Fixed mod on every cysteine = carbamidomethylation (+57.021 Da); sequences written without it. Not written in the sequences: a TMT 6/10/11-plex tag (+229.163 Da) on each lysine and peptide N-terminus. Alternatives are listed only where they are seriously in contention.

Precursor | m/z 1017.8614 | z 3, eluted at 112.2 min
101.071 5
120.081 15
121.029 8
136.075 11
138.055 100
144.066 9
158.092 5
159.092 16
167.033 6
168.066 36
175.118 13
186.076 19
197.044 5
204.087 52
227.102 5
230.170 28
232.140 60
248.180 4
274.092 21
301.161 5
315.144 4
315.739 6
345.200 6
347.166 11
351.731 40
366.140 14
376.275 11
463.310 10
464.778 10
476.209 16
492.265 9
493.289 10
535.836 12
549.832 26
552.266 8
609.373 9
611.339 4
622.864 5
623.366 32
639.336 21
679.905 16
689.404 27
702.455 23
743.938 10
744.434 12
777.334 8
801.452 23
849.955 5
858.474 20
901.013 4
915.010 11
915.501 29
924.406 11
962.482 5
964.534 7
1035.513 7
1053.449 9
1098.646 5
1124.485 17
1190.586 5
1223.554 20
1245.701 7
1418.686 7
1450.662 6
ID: KDPEGLFLQDNIVAEFSVDEN[Deamidated]GR (99%)
PTMs: deamidation on N21; Calculated mass: 3050.5602 Da; Explained intensity: 47%; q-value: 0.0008
Labelled peaks: y1 (175.118), y2 (232.140), y3 (347.166), y4 (476.209), y7 (777.334), y8 (924.406), y9 (1053.449), y10 (1124.485), y11 (1223.554), b2 (702.455), b2 2+ (351.731), b4 2+ (464.778), b5 2+ (493.289), b6 (1098.646), b6 2+ (549.832), b7 2+ (623.366), b8 2+ (679.905), b9 2+ (743.938), b10 2+ (801.452), b11 2+ (858.474), b12 2+ (915.010), y1-NH3 (158.092), b11-NH3 2+ (849.955), int. PE (227.102), immonium Q (101.071), immonium F (120.081), cleaved tag (230.170), b9 2+ isotope (744.434)

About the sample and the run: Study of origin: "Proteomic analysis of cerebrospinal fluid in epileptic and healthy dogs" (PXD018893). Taxon: Canis lupus familiaris. Recorded for this sample: material: cerebrospinal fluid. Digestion enzyme: trypsin. The instrument used was Q Exactive Plus.